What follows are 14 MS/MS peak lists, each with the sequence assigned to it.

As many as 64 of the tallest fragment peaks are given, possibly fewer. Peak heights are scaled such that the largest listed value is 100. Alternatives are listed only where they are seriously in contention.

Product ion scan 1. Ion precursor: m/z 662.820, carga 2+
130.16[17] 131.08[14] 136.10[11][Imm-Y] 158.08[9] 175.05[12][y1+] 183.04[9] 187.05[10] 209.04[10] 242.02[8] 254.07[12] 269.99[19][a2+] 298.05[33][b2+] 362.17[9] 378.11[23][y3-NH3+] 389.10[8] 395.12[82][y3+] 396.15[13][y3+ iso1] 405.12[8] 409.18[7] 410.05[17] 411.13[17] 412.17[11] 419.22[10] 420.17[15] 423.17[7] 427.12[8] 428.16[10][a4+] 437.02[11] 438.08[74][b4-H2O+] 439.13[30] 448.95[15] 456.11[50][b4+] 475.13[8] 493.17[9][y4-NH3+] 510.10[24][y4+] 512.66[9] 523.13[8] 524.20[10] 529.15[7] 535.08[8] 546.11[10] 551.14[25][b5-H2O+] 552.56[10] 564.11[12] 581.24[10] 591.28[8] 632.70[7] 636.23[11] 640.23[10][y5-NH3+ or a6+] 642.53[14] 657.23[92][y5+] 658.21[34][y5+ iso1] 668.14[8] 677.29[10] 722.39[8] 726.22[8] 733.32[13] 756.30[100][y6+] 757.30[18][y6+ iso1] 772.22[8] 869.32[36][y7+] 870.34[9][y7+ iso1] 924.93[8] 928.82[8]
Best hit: (-17.03)-QWGTLVFDYGR
Posterior probability: 99%
Backbone bonds with an ion: 7 of 10 | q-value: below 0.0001 | Species: Trichodesmium erythraeum

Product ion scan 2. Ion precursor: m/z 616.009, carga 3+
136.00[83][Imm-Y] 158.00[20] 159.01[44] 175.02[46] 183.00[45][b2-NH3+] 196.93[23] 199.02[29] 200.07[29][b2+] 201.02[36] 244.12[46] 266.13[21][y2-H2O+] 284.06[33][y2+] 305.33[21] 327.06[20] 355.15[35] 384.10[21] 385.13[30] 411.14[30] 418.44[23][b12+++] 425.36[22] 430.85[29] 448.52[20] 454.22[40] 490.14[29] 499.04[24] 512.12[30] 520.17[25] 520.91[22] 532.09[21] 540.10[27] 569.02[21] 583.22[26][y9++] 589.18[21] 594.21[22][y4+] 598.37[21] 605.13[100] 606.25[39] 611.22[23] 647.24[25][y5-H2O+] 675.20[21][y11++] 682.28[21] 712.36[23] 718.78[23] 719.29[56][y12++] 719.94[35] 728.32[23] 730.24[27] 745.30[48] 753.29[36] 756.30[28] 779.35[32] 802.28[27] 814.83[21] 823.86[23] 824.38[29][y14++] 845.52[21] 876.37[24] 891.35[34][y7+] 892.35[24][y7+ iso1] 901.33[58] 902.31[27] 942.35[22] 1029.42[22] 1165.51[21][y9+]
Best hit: AQPLSLAHHLLAYFHK
Posterior probability: 99%
Backbone bonds with an ion: 7 of 15 | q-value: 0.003 | Species: Trichodesmium erythraeum

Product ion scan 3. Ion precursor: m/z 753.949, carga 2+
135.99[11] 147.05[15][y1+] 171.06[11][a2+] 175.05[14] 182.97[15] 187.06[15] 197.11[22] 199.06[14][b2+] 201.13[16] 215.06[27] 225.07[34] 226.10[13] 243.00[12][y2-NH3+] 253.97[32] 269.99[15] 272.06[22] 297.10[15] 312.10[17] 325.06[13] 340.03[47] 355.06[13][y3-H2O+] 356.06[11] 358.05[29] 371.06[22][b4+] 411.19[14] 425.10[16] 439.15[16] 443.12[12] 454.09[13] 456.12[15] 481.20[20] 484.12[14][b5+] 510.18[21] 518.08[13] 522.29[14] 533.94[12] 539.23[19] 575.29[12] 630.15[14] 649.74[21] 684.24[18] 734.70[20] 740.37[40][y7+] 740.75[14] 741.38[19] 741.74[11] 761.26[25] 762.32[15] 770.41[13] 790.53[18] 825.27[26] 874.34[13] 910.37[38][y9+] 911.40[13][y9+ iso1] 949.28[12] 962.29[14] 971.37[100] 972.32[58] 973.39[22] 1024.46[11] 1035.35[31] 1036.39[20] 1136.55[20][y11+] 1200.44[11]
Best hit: TPGDLIGLPNVGIIK
Posterior probability: 90%
Backbone bonds with an ion: 6 of 14 | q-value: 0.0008 | Species: Trichodesmium erythraeum

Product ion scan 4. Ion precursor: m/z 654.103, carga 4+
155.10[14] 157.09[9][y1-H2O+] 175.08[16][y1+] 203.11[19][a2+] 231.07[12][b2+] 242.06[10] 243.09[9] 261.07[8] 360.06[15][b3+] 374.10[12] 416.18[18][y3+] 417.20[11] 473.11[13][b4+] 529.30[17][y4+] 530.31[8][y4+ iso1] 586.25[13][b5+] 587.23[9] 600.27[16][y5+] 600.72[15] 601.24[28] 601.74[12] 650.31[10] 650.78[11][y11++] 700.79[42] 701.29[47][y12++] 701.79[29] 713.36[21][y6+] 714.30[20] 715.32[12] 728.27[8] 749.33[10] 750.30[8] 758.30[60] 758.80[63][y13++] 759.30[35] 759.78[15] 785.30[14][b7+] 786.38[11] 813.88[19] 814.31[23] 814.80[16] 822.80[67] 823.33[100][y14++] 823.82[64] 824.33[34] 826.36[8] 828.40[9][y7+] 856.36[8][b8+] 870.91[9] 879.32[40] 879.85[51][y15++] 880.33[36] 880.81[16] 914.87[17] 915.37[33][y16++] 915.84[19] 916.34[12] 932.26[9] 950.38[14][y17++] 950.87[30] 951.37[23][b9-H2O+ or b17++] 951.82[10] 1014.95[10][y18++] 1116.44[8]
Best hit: VMELLQAAIEDTVSREDLAILQR
Posterior probability: 99%
Backbone bonds with an ion: 17 of 22 | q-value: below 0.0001 | Species: Trichodesmium erythraeum

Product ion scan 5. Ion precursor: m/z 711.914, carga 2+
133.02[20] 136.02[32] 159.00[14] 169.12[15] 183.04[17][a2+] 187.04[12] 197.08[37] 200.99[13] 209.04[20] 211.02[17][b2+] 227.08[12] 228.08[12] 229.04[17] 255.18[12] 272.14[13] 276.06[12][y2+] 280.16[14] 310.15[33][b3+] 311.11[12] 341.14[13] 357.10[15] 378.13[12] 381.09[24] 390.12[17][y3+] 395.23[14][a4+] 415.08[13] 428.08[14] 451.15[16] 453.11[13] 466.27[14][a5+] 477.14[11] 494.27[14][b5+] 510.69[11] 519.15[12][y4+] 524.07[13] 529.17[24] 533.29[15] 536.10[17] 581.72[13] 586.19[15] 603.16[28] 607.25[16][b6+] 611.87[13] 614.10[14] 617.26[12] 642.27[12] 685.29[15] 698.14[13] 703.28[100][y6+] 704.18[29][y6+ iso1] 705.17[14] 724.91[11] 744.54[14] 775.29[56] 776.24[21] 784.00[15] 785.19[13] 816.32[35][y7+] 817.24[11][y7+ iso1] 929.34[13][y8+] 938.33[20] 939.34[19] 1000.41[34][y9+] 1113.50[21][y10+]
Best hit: IPVLALLPSENEK
Posterior probability: 99%
Backbone bonds with an ion: 9 of 12 | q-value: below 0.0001 | Species: Trichodesmium erythraeum

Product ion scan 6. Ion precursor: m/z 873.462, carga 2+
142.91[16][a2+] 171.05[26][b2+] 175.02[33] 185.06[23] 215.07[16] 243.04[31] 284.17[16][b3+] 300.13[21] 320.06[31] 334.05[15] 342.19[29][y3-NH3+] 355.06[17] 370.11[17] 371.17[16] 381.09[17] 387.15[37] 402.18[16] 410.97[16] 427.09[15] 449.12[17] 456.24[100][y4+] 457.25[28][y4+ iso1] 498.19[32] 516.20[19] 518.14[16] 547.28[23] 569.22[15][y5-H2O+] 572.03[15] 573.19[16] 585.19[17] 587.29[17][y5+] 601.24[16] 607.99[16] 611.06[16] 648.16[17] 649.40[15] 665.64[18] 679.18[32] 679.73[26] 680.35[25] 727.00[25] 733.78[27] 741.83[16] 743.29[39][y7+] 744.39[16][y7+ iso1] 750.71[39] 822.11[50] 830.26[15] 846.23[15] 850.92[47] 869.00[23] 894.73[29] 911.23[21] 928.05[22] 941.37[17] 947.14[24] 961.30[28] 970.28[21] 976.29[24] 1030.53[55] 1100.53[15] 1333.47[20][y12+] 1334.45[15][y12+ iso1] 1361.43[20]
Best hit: AVIEGFQEEGVMPVIK
Posterior probability: 90%
Backbone bonds with an ion: 6 of 15 | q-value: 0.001 | Species: Trichodesmium erythraeum

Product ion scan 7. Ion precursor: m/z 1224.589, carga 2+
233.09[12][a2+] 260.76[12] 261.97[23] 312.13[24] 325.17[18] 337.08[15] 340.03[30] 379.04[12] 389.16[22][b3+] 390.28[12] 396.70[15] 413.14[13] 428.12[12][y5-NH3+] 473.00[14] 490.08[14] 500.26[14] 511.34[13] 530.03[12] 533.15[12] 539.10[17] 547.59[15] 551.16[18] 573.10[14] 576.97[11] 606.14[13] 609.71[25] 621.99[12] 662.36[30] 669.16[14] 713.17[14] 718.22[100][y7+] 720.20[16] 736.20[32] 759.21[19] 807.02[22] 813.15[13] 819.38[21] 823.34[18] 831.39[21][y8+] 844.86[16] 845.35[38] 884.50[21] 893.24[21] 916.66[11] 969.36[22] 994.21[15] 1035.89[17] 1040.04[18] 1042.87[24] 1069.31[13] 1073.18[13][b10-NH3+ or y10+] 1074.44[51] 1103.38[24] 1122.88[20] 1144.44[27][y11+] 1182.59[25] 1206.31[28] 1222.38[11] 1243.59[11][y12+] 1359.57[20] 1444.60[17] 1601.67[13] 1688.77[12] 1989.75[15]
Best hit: M(+15.99)LQADGESLEDVALELWSAAAGR
Posterior probability: 90%
Backbone bonds with an ion: 5 of 22 | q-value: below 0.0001 | Species: Trichodesmium erythraeum

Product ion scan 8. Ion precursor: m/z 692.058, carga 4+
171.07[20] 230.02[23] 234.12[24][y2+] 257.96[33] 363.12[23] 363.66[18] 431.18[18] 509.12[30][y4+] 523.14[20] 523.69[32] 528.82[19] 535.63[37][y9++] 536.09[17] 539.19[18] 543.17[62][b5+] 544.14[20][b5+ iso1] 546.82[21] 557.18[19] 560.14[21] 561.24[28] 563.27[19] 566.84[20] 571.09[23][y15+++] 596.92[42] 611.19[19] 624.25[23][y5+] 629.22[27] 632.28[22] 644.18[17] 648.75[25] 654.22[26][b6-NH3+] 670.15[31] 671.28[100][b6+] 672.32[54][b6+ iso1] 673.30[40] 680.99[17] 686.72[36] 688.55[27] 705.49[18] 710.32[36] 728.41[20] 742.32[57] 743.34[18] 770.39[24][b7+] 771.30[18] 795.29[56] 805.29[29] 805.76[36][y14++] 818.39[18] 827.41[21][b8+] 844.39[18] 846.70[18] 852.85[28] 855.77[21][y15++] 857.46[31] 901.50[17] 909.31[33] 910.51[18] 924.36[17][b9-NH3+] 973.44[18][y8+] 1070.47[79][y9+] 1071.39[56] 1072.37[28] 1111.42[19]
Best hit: ADREAQVGNNTSNNSHPSDFDFQSK
Posterior probability: 99%
Backbone bonds with an ion: 11 of 24 | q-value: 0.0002 | Species: Trichodesmium erythraeum

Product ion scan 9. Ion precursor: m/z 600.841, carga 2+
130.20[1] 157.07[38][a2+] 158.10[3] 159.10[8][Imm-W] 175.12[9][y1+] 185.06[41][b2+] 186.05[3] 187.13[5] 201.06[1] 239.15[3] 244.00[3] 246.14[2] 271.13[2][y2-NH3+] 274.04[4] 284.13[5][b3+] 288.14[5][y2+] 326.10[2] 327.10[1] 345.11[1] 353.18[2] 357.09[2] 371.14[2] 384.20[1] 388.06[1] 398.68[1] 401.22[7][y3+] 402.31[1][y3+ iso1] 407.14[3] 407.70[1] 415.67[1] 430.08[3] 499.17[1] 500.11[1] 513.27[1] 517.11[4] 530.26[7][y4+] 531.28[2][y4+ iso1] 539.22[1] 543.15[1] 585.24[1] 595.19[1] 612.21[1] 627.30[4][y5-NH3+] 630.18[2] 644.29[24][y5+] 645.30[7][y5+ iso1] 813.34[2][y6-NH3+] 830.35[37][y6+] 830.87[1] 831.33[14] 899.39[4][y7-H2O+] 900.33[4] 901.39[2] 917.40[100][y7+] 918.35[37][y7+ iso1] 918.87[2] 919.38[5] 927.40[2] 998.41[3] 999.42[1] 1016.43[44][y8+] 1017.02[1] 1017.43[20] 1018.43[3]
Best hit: ALVSWNEIIR
Posterior probability: 99%
Backbone bonds with an ion: 8 of 9 | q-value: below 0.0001 | Species: Trichodesmium erythraeum

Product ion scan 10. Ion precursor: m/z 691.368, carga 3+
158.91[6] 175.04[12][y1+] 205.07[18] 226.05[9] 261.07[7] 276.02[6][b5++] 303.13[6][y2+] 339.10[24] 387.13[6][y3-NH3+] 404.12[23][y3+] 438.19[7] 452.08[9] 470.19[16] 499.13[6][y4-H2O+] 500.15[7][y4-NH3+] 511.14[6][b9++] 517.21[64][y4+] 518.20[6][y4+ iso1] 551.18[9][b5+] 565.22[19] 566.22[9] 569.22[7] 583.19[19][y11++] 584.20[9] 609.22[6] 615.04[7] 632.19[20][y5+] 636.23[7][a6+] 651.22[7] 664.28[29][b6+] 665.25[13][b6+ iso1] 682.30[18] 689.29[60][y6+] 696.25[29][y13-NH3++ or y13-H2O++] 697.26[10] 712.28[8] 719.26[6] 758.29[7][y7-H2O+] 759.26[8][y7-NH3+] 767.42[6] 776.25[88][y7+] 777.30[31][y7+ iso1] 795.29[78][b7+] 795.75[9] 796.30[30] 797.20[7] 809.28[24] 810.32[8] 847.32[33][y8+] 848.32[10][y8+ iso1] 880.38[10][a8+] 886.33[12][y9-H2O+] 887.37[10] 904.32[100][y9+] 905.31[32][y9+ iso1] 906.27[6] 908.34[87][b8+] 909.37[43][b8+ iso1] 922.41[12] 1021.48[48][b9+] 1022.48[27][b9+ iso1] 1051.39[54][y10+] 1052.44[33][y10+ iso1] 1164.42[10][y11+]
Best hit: VPEPQIMIIFGASGDLTQR
Posterior probability: 99%
Backbone bonds with an ion: 14 of 18 | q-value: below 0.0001 | Species: Trichodesmium erythraeum

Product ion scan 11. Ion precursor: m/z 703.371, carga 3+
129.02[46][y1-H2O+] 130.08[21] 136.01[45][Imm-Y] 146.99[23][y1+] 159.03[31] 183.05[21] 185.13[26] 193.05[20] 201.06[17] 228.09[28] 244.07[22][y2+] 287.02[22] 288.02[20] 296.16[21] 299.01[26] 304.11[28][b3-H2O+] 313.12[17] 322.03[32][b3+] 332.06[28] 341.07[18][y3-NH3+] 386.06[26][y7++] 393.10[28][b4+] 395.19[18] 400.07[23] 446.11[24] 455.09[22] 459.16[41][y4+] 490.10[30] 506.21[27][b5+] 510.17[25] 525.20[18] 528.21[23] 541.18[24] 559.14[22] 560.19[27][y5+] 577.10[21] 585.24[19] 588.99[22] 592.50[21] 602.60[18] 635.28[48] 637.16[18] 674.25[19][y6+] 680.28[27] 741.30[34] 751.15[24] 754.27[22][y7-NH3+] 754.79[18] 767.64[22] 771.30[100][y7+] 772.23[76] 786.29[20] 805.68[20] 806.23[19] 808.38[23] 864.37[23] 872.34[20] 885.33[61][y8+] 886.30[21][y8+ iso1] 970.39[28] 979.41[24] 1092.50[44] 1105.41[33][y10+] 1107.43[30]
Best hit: SSFAIALISLGYNPNTTNPK
Posterior probability: 99%
Backbone bonds with an ion: 11 of 19 | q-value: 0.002 | Species: Trichodesmium erythraeum

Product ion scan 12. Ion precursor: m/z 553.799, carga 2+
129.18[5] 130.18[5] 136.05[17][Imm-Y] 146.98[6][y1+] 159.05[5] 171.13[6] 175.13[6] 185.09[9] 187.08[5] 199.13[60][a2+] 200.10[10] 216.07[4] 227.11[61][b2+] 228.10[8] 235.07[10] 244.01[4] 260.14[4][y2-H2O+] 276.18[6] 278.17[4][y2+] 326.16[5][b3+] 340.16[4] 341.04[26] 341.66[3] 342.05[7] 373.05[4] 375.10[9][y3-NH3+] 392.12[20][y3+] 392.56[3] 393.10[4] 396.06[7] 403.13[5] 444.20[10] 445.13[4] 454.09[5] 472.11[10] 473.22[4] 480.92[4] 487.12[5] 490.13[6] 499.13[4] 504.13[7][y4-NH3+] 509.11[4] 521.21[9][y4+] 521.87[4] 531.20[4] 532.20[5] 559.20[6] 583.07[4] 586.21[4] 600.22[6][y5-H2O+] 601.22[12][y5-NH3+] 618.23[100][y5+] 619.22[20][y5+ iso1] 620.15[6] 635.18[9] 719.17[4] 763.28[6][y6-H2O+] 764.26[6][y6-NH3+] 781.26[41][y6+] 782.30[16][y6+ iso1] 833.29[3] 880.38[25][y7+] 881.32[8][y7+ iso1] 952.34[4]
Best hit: LLVYPENMK
Posterior probability: 99%
Backbone bonds with an ion: 7 of 8 | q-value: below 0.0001 | Species: Trichodesmium erythraeum

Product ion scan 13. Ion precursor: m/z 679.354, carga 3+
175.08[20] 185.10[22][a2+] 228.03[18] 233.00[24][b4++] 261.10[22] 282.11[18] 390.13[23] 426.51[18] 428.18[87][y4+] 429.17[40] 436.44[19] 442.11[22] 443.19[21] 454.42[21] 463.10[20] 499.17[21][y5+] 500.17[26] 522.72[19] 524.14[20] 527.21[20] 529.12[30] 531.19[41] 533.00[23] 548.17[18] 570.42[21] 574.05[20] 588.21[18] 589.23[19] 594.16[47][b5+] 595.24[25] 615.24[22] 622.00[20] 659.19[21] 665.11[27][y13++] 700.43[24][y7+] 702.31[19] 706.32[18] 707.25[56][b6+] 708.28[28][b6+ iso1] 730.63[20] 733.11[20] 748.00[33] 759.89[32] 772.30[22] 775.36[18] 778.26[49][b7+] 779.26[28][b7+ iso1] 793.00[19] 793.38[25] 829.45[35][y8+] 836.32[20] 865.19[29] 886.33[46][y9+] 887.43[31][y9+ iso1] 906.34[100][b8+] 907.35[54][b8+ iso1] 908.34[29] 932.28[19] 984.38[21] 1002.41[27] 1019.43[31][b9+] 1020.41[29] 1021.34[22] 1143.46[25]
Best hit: IVHDELAQIMGESNAPLAK
Posterior probability: 99%
Backbone bonds with an ion: 11 of 18 | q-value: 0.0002 | Species: Trichodesmium erythraeum

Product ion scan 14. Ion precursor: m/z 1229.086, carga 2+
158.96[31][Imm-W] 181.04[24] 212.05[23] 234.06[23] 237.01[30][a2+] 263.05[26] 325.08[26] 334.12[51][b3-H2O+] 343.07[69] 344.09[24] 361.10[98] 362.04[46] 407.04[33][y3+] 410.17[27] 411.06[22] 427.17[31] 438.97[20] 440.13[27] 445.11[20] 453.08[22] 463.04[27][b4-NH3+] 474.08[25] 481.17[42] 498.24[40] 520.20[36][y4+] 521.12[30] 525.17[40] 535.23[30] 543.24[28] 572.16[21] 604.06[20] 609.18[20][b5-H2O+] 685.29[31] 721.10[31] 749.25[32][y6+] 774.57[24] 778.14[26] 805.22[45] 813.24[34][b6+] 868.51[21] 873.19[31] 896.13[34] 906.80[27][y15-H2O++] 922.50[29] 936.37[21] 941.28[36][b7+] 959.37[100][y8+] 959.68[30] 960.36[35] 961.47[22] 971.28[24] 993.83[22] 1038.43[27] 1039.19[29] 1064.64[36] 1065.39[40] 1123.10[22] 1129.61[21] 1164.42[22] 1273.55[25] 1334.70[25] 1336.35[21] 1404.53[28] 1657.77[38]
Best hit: TYSQFWQISDEIPLNDLMEK
Posterior probability: 90%
Backbone bonds with an ion: 6 of 19 | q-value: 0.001 | Species: Trichodesmium erythraeum

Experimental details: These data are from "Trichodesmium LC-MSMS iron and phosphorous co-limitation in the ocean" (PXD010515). The sample was obtained from Trichodesmium erythraeum IMS101. The sample: strain: IMS101. The proteins had been digested by trypsin. Recorded on Orbitrap Fusion. Fragments were measured at unit resolution, so match them within 0.5 m/z.